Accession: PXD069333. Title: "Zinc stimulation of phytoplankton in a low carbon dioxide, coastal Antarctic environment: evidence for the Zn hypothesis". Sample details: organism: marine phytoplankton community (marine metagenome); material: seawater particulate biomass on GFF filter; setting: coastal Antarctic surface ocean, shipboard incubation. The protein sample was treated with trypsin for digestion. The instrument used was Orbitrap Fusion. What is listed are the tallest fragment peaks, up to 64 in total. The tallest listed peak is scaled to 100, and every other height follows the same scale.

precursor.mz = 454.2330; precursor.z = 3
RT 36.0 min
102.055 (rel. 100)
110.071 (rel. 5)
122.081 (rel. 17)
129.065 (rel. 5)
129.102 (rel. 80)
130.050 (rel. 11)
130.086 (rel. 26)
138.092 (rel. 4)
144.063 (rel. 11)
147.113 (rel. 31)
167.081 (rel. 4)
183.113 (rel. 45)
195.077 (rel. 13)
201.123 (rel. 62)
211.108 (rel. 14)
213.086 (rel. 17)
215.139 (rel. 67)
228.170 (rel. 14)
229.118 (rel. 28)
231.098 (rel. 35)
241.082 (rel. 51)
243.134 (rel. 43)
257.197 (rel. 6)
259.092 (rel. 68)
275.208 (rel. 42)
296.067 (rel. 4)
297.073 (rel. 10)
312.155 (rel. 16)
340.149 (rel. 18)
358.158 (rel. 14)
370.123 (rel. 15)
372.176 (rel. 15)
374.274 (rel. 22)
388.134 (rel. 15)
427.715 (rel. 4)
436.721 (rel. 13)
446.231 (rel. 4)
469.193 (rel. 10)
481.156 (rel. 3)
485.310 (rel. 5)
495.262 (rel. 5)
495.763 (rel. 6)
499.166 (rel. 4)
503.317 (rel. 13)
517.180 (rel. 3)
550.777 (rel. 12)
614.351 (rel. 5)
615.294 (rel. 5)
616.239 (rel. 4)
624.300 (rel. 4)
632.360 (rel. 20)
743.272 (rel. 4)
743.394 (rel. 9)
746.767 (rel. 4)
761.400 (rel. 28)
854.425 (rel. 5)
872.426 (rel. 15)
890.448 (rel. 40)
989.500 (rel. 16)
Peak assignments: {"102.06": "imm(E)", "129.10": "y1-H2O", "130.09": "y1-NH3", "147.11": "y1", "215.14": "a2", "243.13": "b2", "257.20": "y2-H2O", "275.21": "y2", "340.15": "int. EEV-H2O", "358.16": "int. EEV", "370.12": "int. EEE-H2O", "372.18": "b3", "374.27": "y3", "388.13": "int. EEE", "436.72": "y7-H2O 2+", "485.31": "y4-H2O", "495.26": "y8 2+", "503.32": "y4", "517.18": "int. EEEE", "550.78": "y9-H2O 2+", "614.35": "y5-H2O", "615.29": "y10-H2O 2+", "624.30": "y10 2+", "632.36": "y5", "743.39": "y6-H2O", "761.40": "y6", "872.43": "y7-H2O", "890.45": "y7", "989.50": "y8"}
What it could be: {"IEEVEEEEVKK": "high, 99%"}
Chemical formula: C58H97N13O24 | Calculated mass: 1359.6769 Da | Error: +0.2 ppm | Share of listed intensity explained: 59% | Bonds covered: 10 of 10 | Neutral mass: 1359.677 Da